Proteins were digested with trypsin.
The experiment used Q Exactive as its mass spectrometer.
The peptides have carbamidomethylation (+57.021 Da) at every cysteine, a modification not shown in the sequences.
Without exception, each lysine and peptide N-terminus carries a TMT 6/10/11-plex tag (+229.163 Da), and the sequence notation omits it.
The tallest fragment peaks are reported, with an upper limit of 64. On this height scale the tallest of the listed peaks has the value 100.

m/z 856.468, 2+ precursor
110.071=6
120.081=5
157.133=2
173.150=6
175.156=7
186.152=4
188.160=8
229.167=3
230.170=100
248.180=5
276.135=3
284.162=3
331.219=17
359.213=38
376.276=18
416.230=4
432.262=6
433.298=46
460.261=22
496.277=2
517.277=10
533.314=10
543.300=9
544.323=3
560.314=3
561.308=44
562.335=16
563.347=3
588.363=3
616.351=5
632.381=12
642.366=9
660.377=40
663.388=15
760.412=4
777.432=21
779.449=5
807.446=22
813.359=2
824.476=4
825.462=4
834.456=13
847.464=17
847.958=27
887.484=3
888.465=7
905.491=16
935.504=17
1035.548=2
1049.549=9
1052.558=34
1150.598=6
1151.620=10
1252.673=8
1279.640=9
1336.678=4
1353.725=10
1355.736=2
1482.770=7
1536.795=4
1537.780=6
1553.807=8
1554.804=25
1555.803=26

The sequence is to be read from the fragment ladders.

Precursor m/z 856.468, charge 2+, neutral mass 1710.921 Da.

y ions, from the C-terminus, starting at water plus a proton (19.018):
y1 376.276: +357.258 = K(+229.16)
y2 433.298: +57.022 = G
y3 562.335: +129.037 = E
y4 663.388: +101.053 = T
y5 777.432: +114.044 = N
y6 905.491: +128.059 = Q
y7 1052.558: +147.067 = F
y8 1151.620: +99.062 = V
y9 1252.673: +101.053 = T
y10 1353.725: +101.052 = T
Subtracting the last y ion from MH+: 358.20 = E with the terminal +229.16

b series (read from the N-terminus; start 1.007, a proton):
b1 359.213: +358.206 = E with the terminal +229.16
b2 460.261: +101.048 = T
b3 561.308: +101.047 = T
b4 660.377: +99.069 = V
b5 807.446: +147.069 = F
b6 935.504: +128.058 = Q
b7 1049.549: +114.045 = N
b8 1150.598: +101.049 = T
b9 1279.640: +129.042 = E
Spacing between the final b ion and MH+ minus water: 414.28 = perhaps G + K(+229.16) (order unknown)

Spectrum assigned to ETTVFQNTEGK (calc. 1710.919 Da).

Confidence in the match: confident
Annotated peaks: 120.081 Imm-F; 230.170 cleaved tag; 276.135 internal-FQ; 331.219 a1; 359.213 b1; 376.276 y1; 432.262 a2; 433.298 y2; 460.261 b2; 533.314 a3; 543.300 b3-H2O; 561.308 b3; 562.335 y3; 632.381 a4; 642.366 b4-H2O; 660.377 b4; 663.388 y4; 760.412 y5-NH3; 777.432 y5; 779.449 a5; 807.446 b5; 847.464 precursor-H2O++; 847.958 precursor-NH3++; 887.484 y6-H2O; 888.465 y6-NH3; 905.491 y6; 935.504 b6; 1049.549 b7; 1052.558 y7; 1150.598 b8; 1151.620 y8; 1252.673 y9; 1279.640 b9; 1353.725 y10